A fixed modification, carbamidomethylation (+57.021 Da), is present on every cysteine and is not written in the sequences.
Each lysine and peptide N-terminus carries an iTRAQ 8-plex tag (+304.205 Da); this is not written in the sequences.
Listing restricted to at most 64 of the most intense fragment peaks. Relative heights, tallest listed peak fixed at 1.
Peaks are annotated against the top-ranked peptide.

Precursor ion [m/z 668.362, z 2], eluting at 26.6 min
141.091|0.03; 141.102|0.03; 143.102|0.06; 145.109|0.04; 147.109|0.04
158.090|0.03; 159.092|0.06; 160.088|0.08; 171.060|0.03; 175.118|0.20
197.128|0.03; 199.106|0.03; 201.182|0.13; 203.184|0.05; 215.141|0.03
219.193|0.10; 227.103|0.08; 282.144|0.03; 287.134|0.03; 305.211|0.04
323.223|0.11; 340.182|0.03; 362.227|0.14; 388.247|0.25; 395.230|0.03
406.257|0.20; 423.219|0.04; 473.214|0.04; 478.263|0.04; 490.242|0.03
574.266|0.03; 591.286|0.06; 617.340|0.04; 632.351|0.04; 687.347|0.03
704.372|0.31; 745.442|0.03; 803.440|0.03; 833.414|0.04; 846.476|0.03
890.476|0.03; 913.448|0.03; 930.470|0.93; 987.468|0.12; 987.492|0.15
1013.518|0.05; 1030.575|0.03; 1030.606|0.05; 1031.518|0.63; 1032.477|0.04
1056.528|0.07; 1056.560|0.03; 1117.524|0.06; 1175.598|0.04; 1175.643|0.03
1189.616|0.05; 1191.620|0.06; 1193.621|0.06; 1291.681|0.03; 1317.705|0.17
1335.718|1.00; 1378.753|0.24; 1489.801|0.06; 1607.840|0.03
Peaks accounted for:
175.12	y1
490.24	y3
591.29	y4
704.37	y5
833.41	y6
930.47	y7
406.26	b1
632.35	b3
745.44	b4
846.48	b5
158.09	y1-NH3
287.13	y2-NH3
473.21	y3-NH3
574.27	y4-NH3
687.35	y5-NH3
913.45	y7-NH3
1335.72	prec
159.09	imm W
305.21	whole tag
ID: TPELTWER, probability 0.99
Molecular formula: C53[13C]7H94N15[15N]O18
Theoretical neutral mass: 1334.7137 Da
Intensity explained: 47%
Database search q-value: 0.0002

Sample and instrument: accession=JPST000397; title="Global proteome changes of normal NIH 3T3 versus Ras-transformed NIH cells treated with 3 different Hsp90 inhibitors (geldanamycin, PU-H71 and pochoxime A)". The sample was prepared from Mus musculus. Conditions of this sample: material: cultured fibroblast cells; time: 24 h treatment; medium: DMEM with 10% fetal bovine serum; mixed in run: normal NIH-3T3 and Ras-transformed NIH-3T3 cells treated with vehicle (DMSO), geldanamycin, PU-H71 or pochoxime A. The peptides come from proteins digested with trypsin. Recorded on TripleTOF 5600.